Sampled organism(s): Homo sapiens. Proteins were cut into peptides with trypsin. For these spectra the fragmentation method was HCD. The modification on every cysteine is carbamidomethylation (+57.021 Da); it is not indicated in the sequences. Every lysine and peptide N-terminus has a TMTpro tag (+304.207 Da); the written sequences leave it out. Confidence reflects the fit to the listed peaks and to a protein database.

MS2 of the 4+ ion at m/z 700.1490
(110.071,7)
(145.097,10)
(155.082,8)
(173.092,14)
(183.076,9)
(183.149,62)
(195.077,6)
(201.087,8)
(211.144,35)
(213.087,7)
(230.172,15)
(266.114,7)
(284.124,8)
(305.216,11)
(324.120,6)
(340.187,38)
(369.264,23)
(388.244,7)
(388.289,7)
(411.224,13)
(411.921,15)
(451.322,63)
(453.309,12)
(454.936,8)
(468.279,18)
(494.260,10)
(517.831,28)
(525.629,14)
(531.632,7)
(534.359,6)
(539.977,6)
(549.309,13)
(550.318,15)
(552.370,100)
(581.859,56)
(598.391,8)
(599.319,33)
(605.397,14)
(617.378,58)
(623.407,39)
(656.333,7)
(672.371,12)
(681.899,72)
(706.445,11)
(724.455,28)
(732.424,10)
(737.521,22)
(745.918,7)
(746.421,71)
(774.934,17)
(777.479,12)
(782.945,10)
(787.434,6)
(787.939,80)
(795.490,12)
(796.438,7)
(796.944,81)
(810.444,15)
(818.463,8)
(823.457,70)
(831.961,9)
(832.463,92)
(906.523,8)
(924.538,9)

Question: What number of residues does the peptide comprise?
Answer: Length: 18 residues.

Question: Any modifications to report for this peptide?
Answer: Negative.

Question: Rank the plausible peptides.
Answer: KPAEQAEETAPIEATATK
P(correct): 99%

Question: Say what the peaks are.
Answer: 451.322 (y1) | 552.370 (y2) | 623.407 (y3) | 724.455 (y4) | 795.490 (y5) | 924.538 (y6) | 737.521 (b1) | 369.264 (b1++) | 453.309 (b3++) | 517.831 (b4++) | 581.859 (b5++) | 617.378 (b6++) | 681.899 (b7++) | 746.421 (b8++) | 796.944 (b9++) | 832.463 (b10++) | 534.359 (y2-H2O) | 605.397 (y3-H2O) | 706.445 (y4-H2O) | 777.479 (y5-H2O) | 906.523 (y6-H2O) | 787.939 (b9-H2O++) | 823.457 (b10-H2O++) | 145.097 (internal-TA-CO) | 155.082 (internal-TA-H2O) | 173.092 (internal-TA) | 183.076 (internal-AE-H2O) | 183.149 (internal-PI-CO) | 201.087 (internal-AE) | 211.144 (internal-PI) | 340.187 (internal-PIE) | 411.224 (internal-APIE) | 305.216 (cleaved tag)

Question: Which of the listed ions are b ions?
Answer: b1, b3, b4, b5, b6, b7, b8, b9 and b10.

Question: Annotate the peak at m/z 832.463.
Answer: The peak at m/z 832.463 belongs to b10++, i.e. the first 10 residues (KPAEQAEETA), charge 2+.

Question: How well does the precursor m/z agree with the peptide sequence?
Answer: Compared with the calculated m/z (700.1495), the error amounts to -0.8 ppm.

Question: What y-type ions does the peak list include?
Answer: y1, y2, y3, y4, y5 and y6.